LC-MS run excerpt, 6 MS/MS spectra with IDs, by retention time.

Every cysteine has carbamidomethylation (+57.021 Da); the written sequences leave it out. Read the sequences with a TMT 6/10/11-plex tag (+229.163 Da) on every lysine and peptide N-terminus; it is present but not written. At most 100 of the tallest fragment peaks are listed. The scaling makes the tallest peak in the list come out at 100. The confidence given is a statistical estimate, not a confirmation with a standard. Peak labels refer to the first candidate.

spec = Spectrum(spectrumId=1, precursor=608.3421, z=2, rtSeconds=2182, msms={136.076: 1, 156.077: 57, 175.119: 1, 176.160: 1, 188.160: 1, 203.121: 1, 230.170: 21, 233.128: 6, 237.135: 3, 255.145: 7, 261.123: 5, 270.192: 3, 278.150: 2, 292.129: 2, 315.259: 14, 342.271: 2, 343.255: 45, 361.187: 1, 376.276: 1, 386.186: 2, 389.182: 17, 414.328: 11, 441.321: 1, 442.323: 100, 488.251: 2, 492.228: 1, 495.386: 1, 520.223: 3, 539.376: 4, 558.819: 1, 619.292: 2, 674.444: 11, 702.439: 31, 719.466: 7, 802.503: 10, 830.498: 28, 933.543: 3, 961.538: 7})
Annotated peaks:
| m/z | ion |
|---|---|
| 156.08 | y1 |
| 255.15 | y2 |
| 386.19 | y3 |
| 343.26 | b1 |
| 442.32 | b2 |
| 539.38 | b3 |
| 702.44 | b4 |
| 830.50 | b5 |
| 961.54 | b6 |
| 237.14 | y2-H2O |
| 315.26 | a1 |
| 414.33 | a2 |
| 674.44 | a4 |
| 802.50 | a5 |
| 933.54 | a6 |
| 233.13 | int(PY-CO) |
| 261.12 | int(PY) |
| 292.13 | int(YQ) |
| 389.18 | int(PYQ) |
| 488.25 | int(VPYQ) |
| 520.22 | int(PYQM) |
| 619.29 | int(PYQMV) |
| 136.08 | imm Y |
| 230.17 | tag ion |
Best candidate: LVPYQMVH
Conf.: 99%
Lower-ranked matches: -
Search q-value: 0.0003
Protein: Cytochrome c oxidase subunit 5B, mitochondrial (Cox5b, P12075)
Neutral mass: 1214.670 Da

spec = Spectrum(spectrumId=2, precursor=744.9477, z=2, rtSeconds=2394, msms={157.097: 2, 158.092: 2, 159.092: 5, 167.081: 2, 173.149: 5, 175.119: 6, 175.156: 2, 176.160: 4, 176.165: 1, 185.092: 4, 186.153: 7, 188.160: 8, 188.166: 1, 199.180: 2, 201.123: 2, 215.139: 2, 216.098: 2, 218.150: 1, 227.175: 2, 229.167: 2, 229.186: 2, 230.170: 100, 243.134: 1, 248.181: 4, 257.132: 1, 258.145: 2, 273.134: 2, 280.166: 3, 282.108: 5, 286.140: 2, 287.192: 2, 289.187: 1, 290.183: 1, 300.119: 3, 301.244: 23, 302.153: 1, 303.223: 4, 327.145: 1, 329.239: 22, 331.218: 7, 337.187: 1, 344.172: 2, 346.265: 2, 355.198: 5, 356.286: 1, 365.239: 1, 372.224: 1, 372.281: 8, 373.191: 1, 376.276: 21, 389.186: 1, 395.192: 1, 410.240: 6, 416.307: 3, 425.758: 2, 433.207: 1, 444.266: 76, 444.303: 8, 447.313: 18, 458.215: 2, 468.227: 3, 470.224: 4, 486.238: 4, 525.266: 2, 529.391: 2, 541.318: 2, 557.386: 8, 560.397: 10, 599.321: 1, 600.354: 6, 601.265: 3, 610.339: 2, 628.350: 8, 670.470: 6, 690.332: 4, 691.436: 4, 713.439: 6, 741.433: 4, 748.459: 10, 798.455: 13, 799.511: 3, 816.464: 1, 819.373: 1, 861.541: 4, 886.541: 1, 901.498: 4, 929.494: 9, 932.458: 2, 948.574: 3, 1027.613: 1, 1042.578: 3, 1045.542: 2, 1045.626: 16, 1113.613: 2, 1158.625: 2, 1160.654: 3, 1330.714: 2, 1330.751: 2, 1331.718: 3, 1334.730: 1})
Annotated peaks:
| m/z | ion |
|---|---|
| 376.28 | y1 |
| 447.31 | y2 |
| 560.40 | y3 |
| 691.44 | y4 |
| 748.46 | y5 |
| 861.54 | y6 |
| 948.57 | y7 |
| 1045.63 | y8 |
| 1160.65 | y9 |
| 329.24 | b1 |
| 444.27 | b2 |
| 541.32 | b3 |
| 628.35 | b4 |
| 741.43 | b5 |
| 798.46 | b6 |
| 929.49 | b7 |
| 1042.58 | b8 |
| 1113.61 | b9 |
| 1027.61 | y8-H2O |
| 610.34 | b4-H2O |
| 301.24 | a1 |
| 600.35 | a4 |
| 713.44 | a5 |
| 901.50 | a7 |
| 157.10 | int(PS-CO) |
| 167.08 | int(PS-H2O) |
| 185.09 | int(PS) |
| 201.12 | int(SL) |
| 258.15 | int(SLG) |
| 282.11 | int(DPS-H2O) |
| 300.12 | int(DPS) |
| 302.15 | int(LGM) |
| 355.20 | int(PSLG) |
| 373.19 | int(GMIA) |
| 389.19 | int(SLGM) |
| 486.24 | int(PSLGM) |
| 599.32 | int(PSLGMI) |
| 230.17 | tag ion |
Best candidate: VDPSLGMIAK
Conf.: 99%
Lower-ranked matches: -
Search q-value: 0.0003
Protein: Carnitine O-palmitoyltransferase 1, liver isoform (Cpt1a, P32198)
Neutral mass: 1487.881 Da

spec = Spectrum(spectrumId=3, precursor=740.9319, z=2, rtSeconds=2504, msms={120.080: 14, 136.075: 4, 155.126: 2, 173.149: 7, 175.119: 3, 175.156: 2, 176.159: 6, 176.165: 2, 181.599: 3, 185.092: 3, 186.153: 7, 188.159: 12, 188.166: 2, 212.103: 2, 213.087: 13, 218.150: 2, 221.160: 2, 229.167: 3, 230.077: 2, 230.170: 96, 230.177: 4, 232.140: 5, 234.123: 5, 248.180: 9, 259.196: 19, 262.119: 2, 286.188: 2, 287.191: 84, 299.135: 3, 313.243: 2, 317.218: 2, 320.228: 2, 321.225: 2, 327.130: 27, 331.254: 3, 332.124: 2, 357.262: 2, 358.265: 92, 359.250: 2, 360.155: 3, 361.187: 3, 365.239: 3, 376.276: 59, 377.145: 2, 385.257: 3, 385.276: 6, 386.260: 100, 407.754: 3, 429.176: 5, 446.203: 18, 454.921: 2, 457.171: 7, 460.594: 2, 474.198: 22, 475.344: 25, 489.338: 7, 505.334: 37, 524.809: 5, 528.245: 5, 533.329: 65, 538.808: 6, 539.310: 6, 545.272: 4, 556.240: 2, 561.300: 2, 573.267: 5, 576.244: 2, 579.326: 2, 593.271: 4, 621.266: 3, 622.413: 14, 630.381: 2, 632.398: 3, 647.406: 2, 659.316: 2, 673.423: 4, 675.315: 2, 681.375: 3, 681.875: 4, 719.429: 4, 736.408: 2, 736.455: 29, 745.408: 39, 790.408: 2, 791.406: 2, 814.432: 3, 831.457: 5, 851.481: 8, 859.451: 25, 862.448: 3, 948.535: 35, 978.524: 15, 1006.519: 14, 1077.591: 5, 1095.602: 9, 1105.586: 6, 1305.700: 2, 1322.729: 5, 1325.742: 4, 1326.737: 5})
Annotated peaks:
| m/z | ion |
|---|---|
| 376.28 | y1 |
| 475.34 | y2 |
| 622.41 | y3 |
| 736.46 | y4 |
| 851.48 | y5 |
| 948.54 | y6 |
| 1095.60 | y7 |
| 287.19 | b1 |
| 386.26 | b2 |
| 533.33 | b3 |
| 630.38 | b4 |
| 745.41 | b5 |
| 859.45 | b6 |
| 1006.52 | b7 |
| 1105.59 | b8 |
| 359.25 | y1-NH3 |
| 719.43 | y4-NH3 |
| 1077.59 | y7-H2O |
| 259.20 | a1 |
| 358.27 | a2 |
| 505.33 | a3 |
| 831.46 | a6 |
| 978.52 | a7 |
| 185.09 | int(PD-CO) |
| 213.09 | int(PD) |
| 230.08 | int(DN) |
| 234.12 | int(NF-CO) |
| 262.12 | int(NF) |
| 327.13 | int(PDN) |
| 360.16 | int(FPD) |
| 361.19 | int(NFV) |
| 377.15 | int(DNF) |
| 474.20 | int(FPDN) |
| 573.27 | int(PDNFV) |
| 120.08 | imm F |
| 230.17 | tag ion |
Best candidate: GVFPDNFVK
Conf.: 99%
Lower-ranked matches: -
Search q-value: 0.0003
Protein: SH3 domain-containing kinase-binding protein 1 (Sh3kbp1, Q925Q9)
Neutral mass: 1479.849 Da

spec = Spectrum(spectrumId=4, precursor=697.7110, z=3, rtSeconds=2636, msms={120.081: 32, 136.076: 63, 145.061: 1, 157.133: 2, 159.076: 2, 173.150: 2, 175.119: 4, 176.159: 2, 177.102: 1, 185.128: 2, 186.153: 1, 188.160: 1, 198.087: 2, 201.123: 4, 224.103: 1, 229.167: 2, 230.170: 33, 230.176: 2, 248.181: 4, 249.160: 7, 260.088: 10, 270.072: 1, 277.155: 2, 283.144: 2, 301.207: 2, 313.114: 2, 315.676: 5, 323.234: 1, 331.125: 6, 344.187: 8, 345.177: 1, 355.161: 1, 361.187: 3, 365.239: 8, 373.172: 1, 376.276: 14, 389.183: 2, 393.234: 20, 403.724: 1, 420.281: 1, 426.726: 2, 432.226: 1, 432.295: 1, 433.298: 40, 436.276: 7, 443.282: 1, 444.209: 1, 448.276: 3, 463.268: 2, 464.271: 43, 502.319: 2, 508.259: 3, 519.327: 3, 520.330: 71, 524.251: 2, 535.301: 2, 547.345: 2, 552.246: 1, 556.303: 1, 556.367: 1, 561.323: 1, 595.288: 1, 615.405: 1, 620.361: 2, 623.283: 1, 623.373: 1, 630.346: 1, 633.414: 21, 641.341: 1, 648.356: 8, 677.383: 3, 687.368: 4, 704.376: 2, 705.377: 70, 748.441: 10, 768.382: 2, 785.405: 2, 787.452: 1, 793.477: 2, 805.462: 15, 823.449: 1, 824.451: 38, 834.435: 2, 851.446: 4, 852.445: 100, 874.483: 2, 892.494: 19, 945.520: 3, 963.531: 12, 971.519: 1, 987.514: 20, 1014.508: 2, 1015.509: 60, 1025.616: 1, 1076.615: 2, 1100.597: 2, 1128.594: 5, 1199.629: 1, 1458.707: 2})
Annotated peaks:
| m/z | ion |
|---|---|
| 376.28 | y1 |
| 433.30 | y2 |
| 520.33 | y3 |
| 633.41 | y4 |
| 748.44 | y5 |
| 805.46 | y6 |
| 892.49 | y7 |
| 963.53 | y8 |
| 1076.62 | y9 |
| 393.23 | b1 |
| 464.27 | b2 |
| 561.32 | b3 |
| 648.36 | b4 |
| 705.38 | b5 |
| 852.45 | b6 |
| 1015.51 | b7 |
| 1128.59 | b8 |
| 1199.63 | b9 |
| 1458.71 | b12 |
| 502.32 | y3-H2O |
| 615.41 | y4-H2O |
| 787.45 | y6-H2O |
| 874.48 | y7-H2O |
| 945.52 | y8-H2O |
| 630.35 | b4-H2O |
| 687.37 | b5-H2O |
| 834.44 | b6-H2O |
| 365.24 | a1 |
| 436.28 | a2 |
| 620.36 | a4 |
| 677.38 | a5 |
| 824.45 | a6 |
| 987.51 | a7 |
| 1100.60 | a8 |
| 145.06 | int(SG) |
| 157.13 | int(IA-CO) |
| 159.08 | int(AS) |
| 185.13 | int(IA) |
| 201.12 | int(IS) |
| 249.16 | int(YI-CO) |
| 260.09 | int(SGD) |
| 277.16 | int(YI) |
| 331.13 | int(ASGD) |
| 373.17 | int(SGDI) |
| 389.18 | int(PSGF) |
| 552.25 | int(PSGFY) |
| 120.08 | imm F |
| 136.08 | imm Y |
| 230.17 | tag ion |
Best candidate: YAPSGFYIASGDISGK
Conf.: 99%
Lower-ranked matches: -
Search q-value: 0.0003
Protein: WD repeat-containing protein 1 (Wdr1, Q5RKI0)
Neutral mass: 2090.111 Da

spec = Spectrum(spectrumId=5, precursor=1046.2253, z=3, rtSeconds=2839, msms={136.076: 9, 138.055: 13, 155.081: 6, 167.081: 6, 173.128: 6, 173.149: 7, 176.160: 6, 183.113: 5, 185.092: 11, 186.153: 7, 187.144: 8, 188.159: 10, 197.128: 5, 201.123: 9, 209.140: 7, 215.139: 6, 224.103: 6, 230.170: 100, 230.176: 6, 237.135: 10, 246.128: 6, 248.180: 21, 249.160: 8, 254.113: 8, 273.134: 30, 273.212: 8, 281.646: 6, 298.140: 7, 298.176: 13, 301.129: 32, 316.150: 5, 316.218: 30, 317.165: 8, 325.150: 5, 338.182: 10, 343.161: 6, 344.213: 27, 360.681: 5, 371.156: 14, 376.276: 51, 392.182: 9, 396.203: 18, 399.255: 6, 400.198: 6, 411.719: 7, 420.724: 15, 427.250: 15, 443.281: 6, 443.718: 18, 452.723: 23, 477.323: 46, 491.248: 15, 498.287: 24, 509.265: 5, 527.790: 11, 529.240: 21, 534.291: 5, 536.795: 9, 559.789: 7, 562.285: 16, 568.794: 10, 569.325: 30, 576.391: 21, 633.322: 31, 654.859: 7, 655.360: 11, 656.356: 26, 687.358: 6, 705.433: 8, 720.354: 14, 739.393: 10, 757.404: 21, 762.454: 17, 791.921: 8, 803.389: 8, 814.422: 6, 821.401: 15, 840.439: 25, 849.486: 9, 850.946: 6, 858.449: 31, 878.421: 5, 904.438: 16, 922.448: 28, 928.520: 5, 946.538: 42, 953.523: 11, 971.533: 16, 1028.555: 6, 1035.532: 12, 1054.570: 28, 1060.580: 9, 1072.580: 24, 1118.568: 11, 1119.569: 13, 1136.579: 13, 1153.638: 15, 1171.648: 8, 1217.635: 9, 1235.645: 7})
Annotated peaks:
| m/z | ion |
|---|---|
| 376.28 | y1 |
| 477.32 | y2 |
| 576.39 | y3 |
| 705.43 | y4 |
| 762.45 | y5 |
| 849.49 | y6 |
| 946.54 | y7 |
| 1060.58 | y8 |
| 344.21 | b1 |
| 491.25 | b2 |
| 562.29 | b3 |
| 633.32 | b4 |
| 720.35 | b5 |
| 821.40 | b6 |
| 922.45 | b7 |
| 1035.53 | b8 |
| 1136.58 | b9 |
| 1235.65 | b10 |
| 928.52 | y7-H2O |
| 427.25 | b2-CH4SO |
| 498.29 | b3-CH4SO |
| 569.33 | b4-CH4SO |
| 656.36 | b5-CH4SO |
| 757.40 | b6-CH4SO |
| 803.39 | b6-H2O |
| 858.45 | b7-CH4SO |
| 904.44 | b7-H2O |
| 971.53 | b8-CH4SO |
| 1072.58 | b9-CH4SO |
| 1118.57 | b9-H2O |
| 1171.65 | b10-CH4SO |
| 1217.64 | b10-H2O |
| 316.22 | a1 |
| 534.29 | a3 |
| 298.14 | int(DLS-H2O) |
| 316.15 | int(DLS) |
| 338.18 | int(TVH) |
| 371.16 | int(PSGE) |
| 392.18 | int(YLD) |
| 400.20 | int(VHY) |
| 529.24 | int(HYLD) |
| 136.08 | imm Y |
| 230.17 | tag ion |
| 1119.57 | b9-H2O M+1 |
Best candidate: NM[+15.9949]AASTTITVHYLDLSLNPSGEVTK
Conf.: 99%
Lower-ranked matches: -
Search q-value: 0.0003
Protein: CD166 antigen (Alcam, O35112)
Neutral mass: 3135.654 Da

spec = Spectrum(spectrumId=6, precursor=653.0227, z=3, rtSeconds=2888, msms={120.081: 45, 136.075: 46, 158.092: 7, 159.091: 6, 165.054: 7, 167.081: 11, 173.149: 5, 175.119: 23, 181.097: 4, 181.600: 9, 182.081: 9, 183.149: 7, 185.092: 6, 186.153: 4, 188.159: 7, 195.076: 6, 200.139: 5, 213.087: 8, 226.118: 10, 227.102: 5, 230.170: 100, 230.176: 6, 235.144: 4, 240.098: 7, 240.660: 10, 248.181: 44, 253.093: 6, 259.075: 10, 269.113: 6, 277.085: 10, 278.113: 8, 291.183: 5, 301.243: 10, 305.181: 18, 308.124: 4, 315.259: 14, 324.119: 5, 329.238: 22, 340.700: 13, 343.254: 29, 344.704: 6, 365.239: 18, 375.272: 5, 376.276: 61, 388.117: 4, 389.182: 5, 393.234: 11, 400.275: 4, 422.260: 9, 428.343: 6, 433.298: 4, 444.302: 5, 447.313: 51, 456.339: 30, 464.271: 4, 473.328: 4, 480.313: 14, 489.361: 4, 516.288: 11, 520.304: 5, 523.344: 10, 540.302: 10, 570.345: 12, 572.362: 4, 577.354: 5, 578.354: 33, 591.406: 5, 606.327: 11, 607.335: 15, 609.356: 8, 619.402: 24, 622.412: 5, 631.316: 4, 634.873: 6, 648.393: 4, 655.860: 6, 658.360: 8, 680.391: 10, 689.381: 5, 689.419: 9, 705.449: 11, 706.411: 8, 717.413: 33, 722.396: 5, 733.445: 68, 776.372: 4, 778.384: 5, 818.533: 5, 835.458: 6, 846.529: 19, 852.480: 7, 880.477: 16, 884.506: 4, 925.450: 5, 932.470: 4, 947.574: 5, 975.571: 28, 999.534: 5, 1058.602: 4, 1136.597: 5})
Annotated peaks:
| m/z | ion |
|---|---|
| 376.28 | y1 |
| 447.31 | y2 |
| 578.35 | y3 |
| 706.41 | y4 |
| 835.46 | y5 |
| 343.25 | b1 |
| 456.34 | b2 |
| 619.40 | b3 |
| 733.45 | b4 |
| 846.53 | b5 |
| 975.57 | b6 |
| 689.38 | y4-NH3 |
| 1058.60 | b7-CH4SO |
| 315.26 | a1 |
| 428.34 | a2 |
| 591.41 | a3 |
| 705.45 | a4 |
| 818.53 | a5 |
| 947.57 | a6 |
| 136.08 | imm Y |
| 230.17 | tag ion |
Best candidate: LLYNLEM[+15.9949]EQMAK
Conf.: 99%
Lower-ranked matches: -
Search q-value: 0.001
Neutral mass: 1956.046 Da

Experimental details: The sample originates from Rattus norvegicus. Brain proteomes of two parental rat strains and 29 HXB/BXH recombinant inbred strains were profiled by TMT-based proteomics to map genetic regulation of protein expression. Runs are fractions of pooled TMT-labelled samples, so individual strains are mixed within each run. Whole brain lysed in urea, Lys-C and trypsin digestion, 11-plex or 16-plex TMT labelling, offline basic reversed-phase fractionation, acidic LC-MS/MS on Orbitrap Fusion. The sample: material: whole brain. The digesting enzyme was trypsin. Tandem mass spectra were obtained on Orbitrap Fusion by means of HCD fragmentation.